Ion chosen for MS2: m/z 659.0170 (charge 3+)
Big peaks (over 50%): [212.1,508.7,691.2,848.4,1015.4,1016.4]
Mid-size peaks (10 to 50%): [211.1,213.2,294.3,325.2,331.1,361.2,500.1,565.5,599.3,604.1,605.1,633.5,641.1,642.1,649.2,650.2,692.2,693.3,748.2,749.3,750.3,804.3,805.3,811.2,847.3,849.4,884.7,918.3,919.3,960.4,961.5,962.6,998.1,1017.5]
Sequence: KFMELVVLPNISNEADR
Certainty: almost certain
Elemental formula: C87H143N23O27S; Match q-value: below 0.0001; Protein: Stage IV sporulation protein A (spoIVA, P35149); Position in protein: 36-52; Observed mass: 1974.029 Da; Stretches of unproven order: K1-L5, N13-E14, A15-R17
Assignments: 325.2 [b5++] | 361.2 [y3] | 508.7 [y9++] | 604.1 [y5] | 649.2 [b5] | 691.2 [y6] | 748.2 [b6] | 804.3 [y7] | 847.3 [b7] | 918.3 [y8] | 960.4 [b8] | 1015.4 [y9]

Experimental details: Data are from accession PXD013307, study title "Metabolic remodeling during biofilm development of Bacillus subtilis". The sample material stems from Bacillus subtilis subsp. subtilis NCIB 3610 = ATCC 6051 = DSM 10. Sample conditions: strain: NCIB 3610; material: pellicle biofilm cells; time: 32 h. For digestion, trypsin was used. These are HCD spectra. Fragment masses are of low resolution, good to about 0.5 m/z.